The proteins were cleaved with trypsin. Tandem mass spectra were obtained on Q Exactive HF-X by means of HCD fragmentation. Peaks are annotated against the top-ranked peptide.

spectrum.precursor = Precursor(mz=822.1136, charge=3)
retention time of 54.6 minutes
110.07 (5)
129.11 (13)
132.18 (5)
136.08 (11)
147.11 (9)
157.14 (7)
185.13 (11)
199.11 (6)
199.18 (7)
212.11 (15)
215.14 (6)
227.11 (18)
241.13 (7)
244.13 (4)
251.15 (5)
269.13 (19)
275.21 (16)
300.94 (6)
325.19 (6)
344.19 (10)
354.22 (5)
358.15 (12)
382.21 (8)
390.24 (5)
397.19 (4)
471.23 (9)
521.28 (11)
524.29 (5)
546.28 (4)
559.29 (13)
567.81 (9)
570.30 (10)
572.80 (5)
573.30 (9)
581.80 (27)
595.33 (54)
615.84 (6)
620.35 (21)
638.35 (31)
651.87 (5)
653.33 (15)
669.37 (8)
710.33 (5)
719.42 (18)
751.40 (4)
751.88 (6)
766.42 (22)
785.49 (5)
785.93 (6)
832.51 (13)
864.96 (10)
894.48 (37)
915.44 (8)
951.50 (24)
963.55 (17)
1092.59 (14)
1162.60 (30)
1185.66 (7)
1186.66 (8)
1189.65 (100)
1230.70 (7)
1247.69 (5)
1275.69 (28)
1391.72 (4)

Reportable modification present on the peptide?
Modifications to report: none.

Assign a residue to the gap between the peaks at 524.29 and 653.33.
Measured gap 129.04 versus residue mass 129.04: a match to glutamate (E).

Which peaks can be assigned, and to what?
147.11 → y1 +K
275.21 → y2 +K
390.24 → y3 +D
521.28 → y4 +M
620.35 → y5 +V
719.42 → y6 +V
832.51 → y7 +L
963.55 → y8 +M
1092.59 → y9 +E
1189.65 → y10 +P
595.33 → y10^2
651.87 → y11^2 +L
785.93 → y14^2 +GPN
185.13 → b2 +IA
524.29 → b5 +TTH
653.33 → b6 +E
766.42 → b7 +I
894.48 → b8 +Q
951.50 → b9 +G
1162.60 → b11 +PN
581.80 → b11^2
1275.69 → b12 +L
638.35 → b12^2
751.40 → b14^2 +PE
572.80 → b11-18^2
157.14 → a2
1247.69 → a12
199.11 → internal PE-28
212.11 → internal PN
227.11 → internal PE
244.13 → internal DK
269.13 → internal GPN
325.19 → internal PNL
358.15 → internal PEM
382.21 → internal GPNL
397.19 → internal QGPN
471.23 → internal LPEM
570.30 → internal PEMLV
669.37 → internal PEMLVV
110.07 → imm H

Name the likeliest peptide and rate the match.
* IATTHEIQGPNLPEMLVVMDKK 99%

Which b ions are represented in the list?
b2, b5, b6, b7, b8, b9, b11, b12 and b14.